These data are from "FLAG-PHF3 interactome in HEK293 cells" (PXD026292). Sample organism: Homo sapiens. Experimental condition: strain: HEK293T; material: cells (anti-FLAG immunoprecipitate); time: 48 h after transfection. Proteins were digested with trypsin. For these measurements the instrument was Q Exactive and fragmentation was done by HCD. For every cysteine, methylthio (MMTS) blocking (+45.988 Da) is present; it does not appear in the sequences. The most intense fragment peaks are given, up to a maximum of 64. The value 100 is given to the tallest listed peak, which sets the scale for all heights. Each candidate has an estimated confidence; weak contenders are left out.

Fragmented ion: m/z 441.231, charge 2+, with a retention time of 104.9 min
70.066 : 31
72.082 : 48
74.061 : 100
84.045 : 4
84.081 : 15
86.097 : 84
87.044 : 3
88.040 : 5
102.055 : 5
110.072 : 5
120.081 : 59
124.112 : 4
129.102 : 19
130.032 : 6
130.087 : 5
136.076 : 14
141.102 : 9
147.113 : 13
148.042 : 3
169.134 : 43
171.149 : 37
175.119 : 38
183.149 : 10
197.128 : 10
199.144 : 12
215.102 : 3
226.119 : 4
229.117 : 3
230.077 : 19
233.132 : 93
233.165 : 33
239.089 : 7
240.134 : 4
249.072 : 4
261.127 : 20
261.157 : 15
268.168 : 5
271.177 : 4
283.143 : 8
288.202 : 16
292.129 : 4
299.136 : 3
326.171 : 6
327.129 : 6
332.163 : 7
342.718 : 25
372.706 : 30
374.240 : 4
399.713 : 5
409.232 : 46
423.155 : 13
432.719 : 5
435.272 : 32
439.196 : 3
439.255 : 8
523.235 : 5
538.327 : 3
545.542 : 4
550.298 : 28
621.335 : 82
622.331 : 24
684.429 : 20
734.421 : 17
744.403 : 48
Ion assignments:
  86.097 immonium L/I
  88.040 immonium D
  120.081 immonium F
  175.119 y1
  197.128 b2-CH4SO
  233.132 a2
  261.127 b2
  268.168 b3-CH4SO
  271.177 y2-NH3
  288.202 y2
  332.163 b3
  409.232 p-CH4SO²⁺
  432.719 p-NH3²⁺
  435.272 y3
  550.298 y4
  621.335 y5
  734.421 y6
Possible sequences:
* M(+15.99)LADFLR (prob. 0.99)
Modified residues: oxidation on M1; Elemental formula: C39H64N10O11S; Calculated monoisotopic mass: 880.4477 Da; Bond coverage: 6 of 6; Residues the ladder does not order: none